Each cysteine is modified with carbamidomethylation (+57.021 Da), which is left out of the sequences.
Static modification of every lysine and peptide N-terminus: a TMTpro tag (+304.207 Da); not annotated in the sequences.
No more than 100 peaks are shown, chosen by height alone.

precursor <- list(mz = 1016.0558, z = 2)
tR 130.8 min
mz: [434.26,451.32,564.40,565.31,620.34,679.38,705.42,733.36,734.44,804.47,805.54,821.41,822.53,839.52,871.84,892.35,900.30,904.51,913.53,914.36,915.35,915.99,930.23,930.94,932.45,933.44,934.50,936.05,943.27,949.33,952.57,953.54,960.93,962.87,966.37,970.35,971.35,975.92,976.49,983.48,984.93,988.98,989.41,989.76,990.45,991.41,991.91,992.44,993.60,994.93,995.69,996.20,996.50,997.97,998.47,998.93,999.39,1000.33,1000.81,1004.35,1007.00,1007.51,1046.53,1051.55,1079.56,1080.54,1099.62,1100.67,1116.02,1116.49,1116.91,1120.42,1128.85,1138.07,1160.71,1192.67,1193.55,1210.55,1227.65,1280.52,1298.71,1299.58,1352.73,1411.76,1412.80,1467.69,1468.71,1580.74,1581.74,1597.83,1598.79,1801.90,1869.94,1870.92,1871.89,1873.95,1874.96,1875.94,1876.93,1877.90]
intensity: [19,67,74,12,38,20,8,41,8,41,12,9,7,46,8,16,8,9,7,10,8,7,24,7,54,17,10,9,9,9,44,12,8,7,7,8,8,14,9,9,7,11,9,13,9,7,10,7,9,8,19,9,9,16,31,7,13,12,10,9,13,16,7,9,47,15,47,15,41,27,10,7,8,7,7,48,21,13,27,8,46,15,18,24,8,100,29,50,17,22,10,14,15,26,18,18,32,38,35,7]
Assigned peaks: b1 = 434.26 | y1 = 451.32 | y2 = 564.40 | y2+i = 565.31 | b3 = 620.34 | y3 = 679.38 | a4 = 705.42 | b4 = 733.36 | b4+i = 734.44 | b5 = 804.47 | b5+i = 805.54 | y4-H2O = 821.41 | y4 = 839.52 | a6 = 904.51 | b6 = 932.45 | b6+i = 933.44 | y5 = 952.57 | y5+i = 953.54 | parent-H2O(2+) = 1007.00 | a7 = 1051.55 | b7 = 1079.56 | b7+i = 1080.54 | y6 = 1099.62 | y6+i = 1100.67 | b8 = 1192.67 | b8+i = 1193.55 | y7 = 1227.65 | y8 = 1298.71 | y8+i = 1299.58 | b9 = 1352.73 | y9 = 1411.76 | y9+i = 1412.80 | b10 = 1467.69 | b10+i = 1468.71 | b11 = 1580.74 | b11+i = 1581.74 | y11 = 1597.83 | y11+i = 1598.79
Top candidate: EGEIAQFLCDIK [0.99]
Modified residues: only the fixed ones; Mass error: -1.6 ppm; Share of listed intensity explained: 58%; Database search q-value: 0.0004; From protein: AH receptor-interacting protein (AIP, O00170); Residues: 82-93; Species: Homo sapiens; Precursor neutral mass: 2030.097 Da; Order not shown by the fragments: G2-E3

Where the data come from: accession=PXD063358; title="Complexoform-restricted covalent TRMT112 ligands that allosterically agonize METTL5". Species sampled: Homo sapiens. Enzyme: trypsin. Fragmented by CID. MS2 resolution: low (0.5 m/z tolerance).